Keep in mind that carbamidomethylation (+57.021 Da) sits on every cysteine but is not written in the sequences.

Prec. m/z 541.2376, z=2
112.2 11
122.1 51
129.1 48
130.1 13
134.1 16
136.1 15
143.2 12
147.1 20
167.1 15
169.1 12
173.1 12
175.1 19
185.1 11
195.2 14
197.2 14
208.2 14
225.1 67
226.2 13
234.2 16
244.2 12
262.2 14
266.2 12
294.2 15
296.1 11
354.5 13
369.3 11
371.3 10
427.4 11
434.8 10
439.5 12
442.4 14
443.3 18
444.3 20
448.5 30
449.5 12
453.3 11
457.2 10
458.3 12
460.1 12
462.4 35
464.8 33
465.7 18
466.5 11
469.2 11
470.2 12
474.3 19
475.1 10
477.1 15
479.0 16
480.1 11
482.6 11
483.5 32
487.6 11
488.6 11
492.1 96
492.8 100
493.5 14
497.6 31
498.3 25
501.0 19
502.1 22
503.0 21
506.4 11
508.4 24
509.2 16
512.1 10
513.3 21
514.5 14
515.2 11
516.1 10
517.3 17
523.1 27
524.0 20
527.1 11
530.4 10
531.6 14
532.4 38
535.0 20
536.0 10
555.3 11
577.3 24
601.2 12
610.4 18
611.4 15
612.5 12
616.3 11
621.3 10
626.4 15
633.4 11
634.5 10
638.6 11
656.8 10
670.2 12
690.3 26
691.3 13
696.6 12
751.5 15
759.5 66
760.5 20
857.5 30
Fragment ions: y1 175.1, a2 197.2, b2 225.1, y2 262.2, b3-H3PO4 294.2, y4 462.4, prec-H3PO4++ 492.1, y8++ 497.6, prec-H2O++ 532.4, y5 577.3, y6 690.3, y6 isotope 691.3, y7-H3PO4 759.5, y7-H3PO4 isotope 760.5, y7 857.5
Peptide: SHS(ph)LDSLSR
Estimated confidence: near certain
Modifications: phosphorylation on S3
Molecular formula: C40H69N14O19P
Theoretical neutral mass: 1080.4601 Da
Explained intensity: 27%
Protein: Coiled-coil domain-containing protein 177 (CCDC177, Q9NQR7)
Position in protein: 230-238
Precursor neutral mass: 1080.461 Da

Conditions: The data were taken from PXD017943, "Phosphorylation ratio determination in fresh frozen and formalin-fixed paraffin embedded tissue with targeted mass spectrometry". The sample was obtained from Homo sapiens. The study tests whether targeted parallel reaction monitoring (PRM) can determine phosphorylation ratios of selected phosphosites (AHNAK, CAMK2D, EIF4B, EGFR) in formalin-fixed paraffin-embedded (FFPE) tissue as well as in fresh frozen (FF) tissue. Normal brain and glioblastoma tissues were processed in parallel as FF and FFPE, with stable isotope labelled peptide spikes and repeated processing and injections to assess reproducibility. Sample conditions: material: formalin-fixed paraffin-embedded brain tissue; clinical group: normal brain. Source instrument: Orbitrap Fusion Lumos. Fragment m/z values are accurate only to about 0.5.